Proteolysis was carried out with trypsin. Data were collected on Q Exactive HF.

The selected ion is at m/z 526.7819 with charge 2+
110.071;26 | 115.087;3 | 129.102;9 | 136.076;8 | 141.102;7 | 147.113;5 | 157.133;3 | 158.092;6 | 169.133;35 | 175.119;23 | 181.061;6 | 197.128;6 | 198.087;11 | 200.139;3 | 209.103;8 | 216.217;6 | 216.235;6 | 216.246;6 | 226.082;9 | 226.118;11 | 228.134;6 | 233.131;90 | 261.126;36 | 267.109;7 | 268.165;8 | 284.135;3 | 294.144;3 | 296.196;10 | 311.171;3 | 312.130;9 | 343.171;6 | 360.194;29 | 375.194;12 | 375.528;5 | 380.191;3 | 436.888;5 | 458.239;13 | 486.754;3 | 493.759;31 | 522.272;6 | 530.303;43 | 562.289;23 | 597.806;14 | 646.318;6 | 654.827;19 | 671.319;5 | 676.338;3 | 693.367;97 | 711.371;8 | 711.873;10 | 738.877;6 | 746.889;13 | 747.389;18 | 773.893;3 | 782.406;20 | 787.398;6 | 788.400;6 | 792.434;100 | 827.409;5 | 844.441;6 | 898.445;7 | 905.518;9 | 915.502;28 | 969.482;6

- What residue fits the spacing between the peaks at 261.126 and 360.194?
  The gap is 99.068, which matches valine (V), residue mass 99.068.

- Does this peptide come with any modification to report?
  Yes, this peptide carries oxidation on M1.

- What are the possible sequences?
  M[Oxidation]IVYGLNAR
Est. probability: 0.99

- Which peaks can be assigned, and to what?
  y1 +R = 175.119, y5 = 530.303, y7 +VY = 792.434, y8 +I = 905.518, b2 +M[Oxidation]I = 261.126, b3 +V = 360.194, b6 +YGL = 693.367, y1-NH3 = 158.092, y3-NH3 = 343.171, y6-NH3 = 676.338, b2-CH4SO = 197.128, b3-CH4SO = 296.196, a2 = 233.131, internal-LN-CO = 200.139, internal-LN = 228.134, Y immonium = 136.076

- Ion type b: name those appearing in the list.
  b2, b3 and b6.

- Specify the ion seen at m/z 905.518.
  Ion y8 is the peak at m/z 905.518: the last 8 residues (IVYGLNAR), charge 1+.

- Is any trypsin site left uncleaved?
  The peptide contains none.